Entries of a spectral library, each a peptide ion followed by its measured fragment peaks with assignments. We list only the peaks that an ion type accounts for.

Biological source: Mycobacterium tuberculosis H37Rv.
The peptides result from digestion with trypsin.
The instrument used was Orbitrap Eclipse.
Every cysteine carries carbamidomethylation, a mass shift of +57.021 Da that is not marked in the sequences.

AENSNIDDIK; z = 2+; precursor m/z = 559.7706
129.102	17	y1-H2O
130.086	9	y1-NH3
147.113	25	y1
173.092	97	a2
201.087	48	b2
260.197	45	y2
375.227	15	y3
490.253	35	y4
603.336	27	y5
717.381	29	y6
804.410	51	y7
901.432	30	y8-NH3
918.453	100	y8
Match confidence: 0.99